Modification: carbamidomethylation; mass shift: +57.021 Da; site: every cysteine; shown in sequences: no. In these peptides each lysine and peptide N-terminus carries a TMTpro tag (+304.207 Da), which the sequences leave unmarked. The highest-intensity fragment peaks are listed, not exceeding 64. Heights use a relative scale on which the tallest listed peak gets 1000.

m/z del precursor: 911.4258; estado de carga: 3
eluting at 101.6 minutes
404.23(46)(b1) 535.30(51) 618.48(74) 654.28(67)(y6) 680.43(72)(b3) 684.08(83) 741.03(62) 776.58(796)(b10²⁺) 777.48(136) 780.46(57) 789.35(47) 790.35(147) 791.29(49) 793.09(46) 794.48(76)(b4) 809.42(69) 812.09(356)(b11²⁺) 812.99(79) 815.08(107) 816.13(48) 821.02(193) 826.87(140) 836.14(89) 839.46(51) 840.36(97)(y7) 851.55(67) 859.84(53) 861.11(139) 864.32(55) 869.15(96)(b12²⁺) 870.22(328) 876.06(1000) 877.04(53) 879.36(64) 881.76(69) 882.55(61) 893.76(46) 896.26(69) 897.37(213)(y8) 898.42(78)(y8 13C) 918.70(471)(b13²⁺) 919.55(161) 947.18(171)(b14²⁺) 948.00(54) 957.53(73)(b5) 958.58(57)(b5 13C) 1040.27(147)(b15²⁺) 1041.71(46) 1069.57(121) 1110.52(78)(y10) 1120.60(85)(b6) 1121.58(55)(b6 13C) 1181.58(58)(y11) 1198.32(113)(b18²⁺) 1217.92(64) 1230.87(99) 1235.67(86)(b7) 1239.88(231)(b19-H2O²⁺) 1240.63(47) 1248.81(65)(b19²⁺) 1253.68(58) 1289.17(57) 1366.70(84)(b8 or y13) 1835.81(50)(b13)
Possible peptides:
* VYINYYDMNAANVGWNN[Deamidated]STFA (50%)
* VYINYYDMNAANVGWN[Deamidated]NSTFA (45%)
These differ only in where the modification sits.
Species: Homo sapiens

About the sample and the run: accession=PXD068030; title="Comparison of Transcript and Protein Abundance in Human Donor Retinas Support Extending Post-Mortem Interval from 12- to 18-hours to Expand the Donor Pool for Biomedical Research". The sample was taken from Homo sapiens. The sample: material: retina (macular punch inferior to fovea); mixed in multiplex: post-mortem interval 12 h and 18 h, 7 donors; fraction: high pH fraction 27% acetonitrile. Proteins were cut into peptides with trypsin. Acquisition details: instrument Orbitrap Eclipse, fragmentation CID. Fragment masses are of low resolution, good to about 0.5 m/z.